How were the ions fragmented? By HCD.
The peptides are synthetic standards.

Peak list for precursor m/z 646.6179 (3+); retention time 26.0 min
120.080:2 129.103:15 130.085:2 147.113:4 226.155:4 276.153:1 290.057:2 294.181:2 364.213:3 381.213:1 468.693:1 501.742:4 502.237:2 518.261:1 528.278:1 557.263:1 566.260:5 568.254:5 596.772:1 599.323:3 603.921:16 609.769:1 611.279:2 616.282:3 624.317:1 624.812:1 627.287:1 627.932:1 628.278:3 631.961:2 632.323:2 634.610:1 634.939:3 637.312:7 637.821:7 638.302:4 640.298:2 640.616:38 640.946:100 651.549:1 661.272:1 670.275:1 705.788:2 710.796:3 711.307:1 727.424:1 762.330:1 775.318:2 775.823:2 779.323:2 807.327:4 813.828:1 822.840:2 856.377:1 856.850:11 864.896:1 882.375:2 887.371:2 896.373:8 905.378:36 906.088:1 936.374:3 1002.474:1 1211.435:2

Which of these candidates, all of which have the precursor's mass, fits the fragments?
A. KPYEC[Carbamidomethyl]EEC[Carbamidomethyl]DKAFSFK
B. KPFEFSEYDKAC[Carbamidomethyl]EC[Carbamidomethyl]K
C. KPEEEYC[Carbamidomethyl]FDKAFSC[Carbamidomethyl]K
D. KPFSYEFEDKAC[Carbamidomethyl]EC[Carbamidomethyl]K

Pick A, KPYEC[Carbamidomethyl]EEC[Carbamidomethyl]DKAFSFK.

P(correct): 99%
What each peak is:
  640.946 precursor-NH3^3+
  640.616 precursor-H2O^3+
  905.378 y14^2+
  603.921 y14^3+
  129.103 y1-H2O
  856.850 y13^2+
  896.373 b14^2+
  566.260 y9^2+
  226.155 b2
  147.113 y1
  501.742 y8^2+
  807.327 b6
  710.796 y11^2+
  599.323 y5
  364.213 y6^2+
  936.374 b7
  775.823 y12^2+ M+1
  1211.435 b9
  822.840 b13^2+
  779.323 b12^2+
  887.371 b14-H2O^2+
  775.318 y12^2+
  130.085 y1-NH3
  705.788 b11^2+
  120.080 imm(F)
  294.181 y2
  670.275 b10^2+
  813.828 b13-H2O^2+
  518.261 b4
  1002.474 y8
  528.278 y4
  381.213 y3
  661.272 b5-NH3
  468.693 b7^2+